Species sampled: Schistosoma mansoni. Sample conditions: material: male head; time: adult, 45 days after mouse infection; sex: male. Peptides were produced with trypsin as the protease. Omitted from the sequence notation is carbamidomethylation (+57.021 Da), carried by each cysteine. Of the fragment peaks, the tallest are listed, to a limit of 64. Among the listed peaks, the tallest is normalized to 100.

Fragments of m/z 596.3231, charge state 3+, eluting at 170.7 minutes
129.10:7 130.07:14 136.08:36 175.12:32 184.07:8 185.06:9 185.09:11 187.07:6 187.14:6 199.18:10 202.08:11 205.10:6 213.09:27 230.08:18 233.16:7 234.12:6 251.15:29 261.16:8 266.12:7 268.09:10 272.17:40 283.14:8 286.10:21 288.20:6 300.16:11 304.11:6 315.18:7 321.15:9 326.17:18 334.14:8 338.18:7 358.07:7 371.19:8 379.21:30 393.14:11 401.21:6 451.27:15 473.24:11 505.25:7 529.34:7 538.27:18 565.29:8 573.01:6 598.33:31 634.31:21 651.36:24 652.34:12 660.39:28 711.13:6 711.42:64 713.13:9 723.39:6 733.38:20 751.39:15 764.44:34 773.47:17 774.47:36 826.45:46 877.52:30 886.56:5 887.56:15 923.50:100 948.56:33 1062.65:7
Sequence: LHQWSVLPDLFLYR
Estimated confidence: firm
Theoretical neutral mass: 1785.9566 Da; Error: -5.1 ppm; Intensity explained: 52%; Cleavages seen: 11 of 13; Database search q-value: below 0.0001; Protein match: Small ribosomal subunit protein uS2 (A0A3Q0KTS6); Location: 192-205; Organism: Schistosoma mansoni
Assigned peaks:
175.12 → y1
338.18 → y2
451.27 → y3
598.33 → y4
711.42 → y5
826.45 → y6
923.50 → y7
251.15 → b2
379.21 → b3
565.29 → b4
283.14 → b4^2+
751.39 → b6
321.15 → y2-NH3
634.31 → b5-H2O
733.38 → b6-H2O
723.39 → a6
185.09 → PD-CO internal
213.09 → PD internal
233.16 → LF-CO internal
261.16 → LF internal
266.12 → HQ internal
326.17 → LPD internal
473.24 → PDLF internal
136.08 → Y immonium
Likely interfering peptide: NDYFGELALILHEPR, 3+, precursor 596.31. Ions: b2 230.08, y2 272.17, b3 393.14, y3 401.21, y4 538.27, y5 651.36, y6 764.44, y7 877.52, y8 948.56